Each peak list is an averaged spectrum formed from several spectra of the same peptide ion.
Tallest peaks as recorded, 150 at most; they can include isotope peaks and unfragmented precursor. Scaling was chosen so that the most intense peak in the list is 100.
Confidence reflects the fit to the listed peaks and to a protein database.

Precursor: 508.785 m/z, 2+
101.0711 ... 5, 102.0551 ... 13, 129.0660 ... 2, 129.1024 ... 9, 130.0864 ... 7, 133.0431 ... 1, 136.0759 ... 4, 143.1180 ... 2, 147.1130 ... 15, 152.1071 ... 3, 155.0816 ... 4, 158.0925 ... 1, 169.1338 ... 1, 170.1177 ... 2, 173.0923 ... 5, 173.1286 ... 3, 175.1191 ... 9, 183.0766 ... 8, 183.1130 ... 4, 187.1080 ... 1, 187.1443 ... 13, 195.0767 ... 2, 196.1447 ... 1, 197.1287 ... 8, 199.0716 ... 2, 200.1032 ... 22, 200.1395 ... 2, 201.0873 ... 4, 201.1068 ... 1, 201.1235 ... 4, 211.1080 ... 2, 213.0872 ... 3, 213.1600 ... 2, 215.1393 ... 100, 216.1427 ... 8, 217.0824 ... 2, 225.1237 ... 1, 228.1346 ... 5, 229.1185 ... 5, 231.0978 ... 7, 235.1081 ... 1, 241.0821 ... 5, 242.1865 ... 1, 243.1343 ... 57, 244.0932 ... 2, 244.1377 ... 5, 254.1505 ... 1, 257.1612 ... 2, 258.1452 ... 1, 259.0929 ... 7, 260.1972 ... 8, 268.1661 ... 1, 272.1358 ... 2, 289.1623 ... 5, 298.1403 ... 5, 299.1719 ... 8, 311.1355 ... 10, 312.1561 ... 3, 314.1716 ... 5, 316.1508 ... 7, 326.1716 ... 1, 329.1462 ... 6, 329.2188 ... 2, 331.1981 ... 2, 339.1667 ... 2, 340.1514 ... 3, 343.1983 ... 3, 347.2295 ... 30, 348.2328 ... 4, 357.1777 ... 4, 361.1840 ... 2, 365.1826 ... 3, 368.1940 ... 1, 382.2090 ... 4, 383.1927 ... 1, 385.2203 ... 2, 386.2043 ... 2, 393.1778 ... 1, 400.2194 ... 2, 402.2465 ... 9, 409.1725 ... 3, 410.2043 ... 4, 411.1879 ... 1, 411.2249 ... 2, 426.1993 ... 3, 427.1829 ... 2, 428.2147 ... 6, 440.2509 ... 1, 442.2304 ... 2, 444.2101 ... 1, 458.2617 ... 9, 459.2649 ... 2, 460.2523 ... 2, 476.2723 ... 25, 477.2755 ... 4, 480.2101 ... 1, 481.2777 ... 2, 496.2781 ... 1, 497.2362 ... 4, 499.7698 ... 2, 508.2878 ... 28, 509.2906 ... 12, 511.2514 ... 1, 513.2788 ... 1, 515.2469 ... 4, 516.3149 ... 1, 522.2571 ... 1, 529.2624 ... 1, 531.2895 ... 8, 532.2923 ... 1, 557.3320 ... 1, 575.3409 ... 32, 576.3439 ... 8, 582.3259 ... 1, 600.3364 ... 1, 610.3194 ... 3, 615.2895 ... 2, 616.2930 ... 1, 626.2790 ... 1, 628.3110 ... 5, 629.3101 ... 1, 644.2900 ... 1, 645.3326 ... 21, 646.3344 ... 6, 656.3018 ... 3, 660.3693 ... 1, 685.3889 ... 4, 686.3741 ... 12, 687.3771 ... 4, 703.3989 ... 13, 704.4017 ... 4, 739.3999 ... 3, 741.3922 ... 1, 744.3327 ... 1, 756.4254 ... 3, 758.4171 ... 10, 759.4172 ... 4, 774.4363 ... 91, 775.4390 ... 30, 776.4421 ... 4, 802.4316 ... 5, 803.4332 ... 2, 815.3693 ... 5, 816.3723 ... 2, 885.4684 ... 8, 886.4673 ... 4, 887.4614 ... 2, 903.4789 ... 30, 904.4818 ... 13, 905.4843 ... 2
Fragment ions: 101.0711: immonium Q, 102.0551: immonium E, 129.1024: y1-H2O, 130.0864: y1-NH3, 147.1130: y1, 173.0923: internal EA-CO, 173.1286: internal SL-CO, 183.0766: internal EA-H2O, 183.1130: internal SL-H2O, 199.0716: internal ES-H2O, 200.1032: internal AQ, 200.1395: internal QV-CO, 201.0873: internal EA, 201.1068: internal AQ M+1, 201.1235: internal SL, 211.1080: internal VE-H2O, 215.1393: a2, 216.1427: a2 M+1, 217.0824: internal ES, 225.1237: b2-H2O, 228.1346: internal QV, 229.1185: internal VE, 242.1865: y2-H2O, 243.1343: b2, 244.1377: b2 M+1, 260.1972: y2, 298.1403: internal VES-H2O, 299.1719: internal AQV, 311.1355: internal EAQ-H2O, 314.1716: b3, 316.1508: internal VES, 329.1462: internal EAQ, 329.2188: y3-H2O, 339.1667: internal QVE-H2O, 343.1983: y6-H2O²⁺, 347.2295: y3, 348.2328: y3 M+1, 357.1777: internal QVE, 428.2147: internal EAQV, 442.2304: b4, 444.2101: internal QVES, 458.2617: y4-H2O, 459.2649: y4-H2O M+1, 476.2723: y4, 477.2755: y4 M+1, 557.3320: y5-H2O, 575.3409: y5, 576.3439: y5 M+1, 685.3889: y6-H2O, 686.3741: y6-NH3, 687.3771: y6-NH3 M+1, 703.3989: y6, 704.4017: y6 M+1, 756.4254: y7-H2O, 774.4363: y7, 775.4390: y7 M+1, 776.4421: y7 M+2, 885.4684: y8-H2O, 886.4673: y8-H2O M+1, 887.4614: y8-H2O M+2, 903.4789: y8, 904.4818: y8 M+1, 905.4843: y8 M+2
ID: LEAQVESLK
Posterior probability: 0.99
Mods: none
Formula: C44H77N11O16
Intensity explained: 70%

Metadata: Biological source: Homo sapiens. The data were collected using HCD fragmentation.